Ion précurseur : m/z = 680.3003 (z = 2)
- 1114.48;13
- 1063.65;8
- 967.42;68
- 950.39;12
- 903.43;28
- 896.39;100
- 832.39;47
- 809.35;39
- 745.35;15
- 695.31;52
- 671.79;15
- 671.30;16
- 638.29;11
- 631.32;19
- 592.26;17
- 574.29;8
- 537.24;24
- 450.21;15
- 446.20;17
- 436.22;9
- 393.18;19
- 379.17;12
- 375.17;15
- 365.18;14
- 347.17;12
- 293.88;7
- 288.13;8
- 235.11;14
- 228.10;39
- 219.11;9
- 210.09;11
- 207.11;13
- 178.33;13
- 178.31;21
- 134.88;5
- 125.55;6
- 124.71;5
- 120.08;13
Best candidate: ASSFASNGTSAGM(+15.99)R (0.99)
Modifications: oxidation on M13
Elemental formula: C53H86N18O22S
Calculated mass: 1358.5885 Da
Precursor mass error: -1.8 ppm
Matched peaks:
379.17: y3+ +GM(+15.99)R
450.21: y4+ +A
537.24: y5+ +S
638.29: y6+ +T
695.31: y7+ +G
809.35: y8+ +N
896.39: y9+ +S
967.42: y10+ +A
1114.48: y11+ +F
393.18: b4+
631.32: y7-CH4SO+
745.35: y8-CH4SO+
832.39: y9-CH4SO+
903.43: y10-CH4SO+
950.39: y10-NH3+
592.26: y12-H2O++
228.10: b3-H2O+
375.17: b4-H2O+
446.20: b5-H2O+
365.18: a4+
671.30: parent-H2O++
671.79: parent-NH3++
207.11: internal-SF-CO
219.11: internal-FA
235.11: internal-SF
120.08: imm(F)

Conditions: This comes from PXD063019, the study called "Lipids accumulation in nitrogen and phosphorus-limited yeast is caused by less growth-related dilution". Species listed for the study: Yarrowia lipolytica and Rhodotorula toruloides. Sample conditions: strain: IFO0880; material: cells; method: label-free data-dependent acquisition, Orbitrap Fusion Lumos. The proteins underwent trypsin digestion. Precursor fragmentation: HCD.